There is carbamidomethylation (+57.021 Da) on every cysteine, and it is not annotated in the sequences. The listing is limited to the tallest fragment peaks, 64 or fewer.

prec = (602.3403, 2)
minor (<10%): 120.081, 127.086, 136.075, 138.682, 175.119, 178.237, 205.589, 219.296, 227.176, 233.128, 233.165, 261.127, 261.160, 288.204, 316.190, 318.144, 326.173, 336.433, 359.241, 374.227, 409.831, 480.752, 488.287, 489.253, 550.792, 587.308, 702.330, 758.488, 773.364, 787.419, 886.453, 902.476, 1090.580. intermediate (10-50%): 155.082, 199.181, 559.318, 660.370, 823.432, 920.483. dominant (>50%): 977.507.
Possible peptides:
1) LLGPYTAEALR	99%
Calculated monoisotopic mass: 1202.6659 Da | Precursor error: +0.1 ppm | Backbone bonds with an ion: 10 of 10 | Protein: 3-hydroxyacyl-CoA dehydrogenase (LOC113503790, A0A7E5WMX2) | Measured neutral mass: 1202.666 Da | Order not shown by the fragments: none
Fragment annotation: int GP-CO at 127.086, imm(Y) at 136.075, int GP at 155.082, y1 at 175.119, a2 at 199.181, b2 at 227.176, y2 at 288.204, int GPY at 318.144, y3 at 359.241, y4 at 488.287, y9++ at 489.253, y5 at 559.318, y6 at 660.370, y7 at 823.432, y8-H2O at 902.476, y8 at 920.483, y9 at 977.507, y10 at 1090.580

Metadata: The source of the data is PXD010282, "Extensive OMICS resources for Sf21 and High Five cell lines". The study's record names Spodoptera frugiperda and Trichoplusia ni. Experimental condition: strain: High Five; material: cells; extract: tryptic peptides, high pH reversed-phase prefractionated; method: MaxQuant Andromeda peak list, HCD FTMS. Proteins were cut into peptides with trypsin. Multiply charged fragments may be listed at their singly charged m/z, since the data were charge-deconvoluted.